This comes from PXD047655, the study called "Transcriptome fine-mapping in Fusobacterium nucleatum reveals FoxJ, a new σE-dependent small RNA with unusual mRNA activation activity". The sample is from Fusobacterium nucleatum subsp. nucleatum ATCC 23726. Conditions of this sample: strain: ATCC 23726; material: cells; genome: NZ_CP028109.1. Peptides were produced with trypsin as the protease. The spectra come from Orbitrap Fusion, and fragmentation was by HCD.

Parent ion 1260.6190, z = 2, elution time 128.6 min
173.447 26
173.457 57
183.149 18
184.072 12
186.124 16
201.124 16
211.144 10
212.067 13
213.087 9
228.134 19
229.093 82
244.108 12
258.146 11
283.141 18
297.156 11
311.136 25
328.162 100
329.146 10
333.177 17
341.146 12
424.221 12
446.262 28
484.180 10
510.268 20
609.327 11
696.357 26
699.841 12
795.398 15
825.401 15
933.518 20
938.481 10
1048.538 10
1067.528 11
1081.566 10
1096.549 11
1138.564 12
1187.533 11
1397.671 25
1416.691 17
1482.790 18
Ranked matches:
- NNVLSISYTLNYAELESYLGEK (confidence 90%)
Explained intensity: 57%
Protein: Polysaccharide chain length determinant N-terminal domain-containing protein (HMPREF0397_1961, D5RFH6)
Protein positions: 60-81
Species: Fusobacterium nucleatum
Residues whose order the peaks leave open: L4-Y12, G20-K22
Explained peaks:
internal LS 201.12
b2-NH3 212.07
internal LN 228.13
b2 229.09
y2-H2O 258.15
b3-NH3 311.14
b3 328.16
y3 333.18
b4-NH3 424.22
y4 446.26
b5-H2O 510.27
y5 609.33
y6 696.36
y7 825.40
y8 938.48
y9 1067.53
y10 1138.56
y12-H2O 1397.67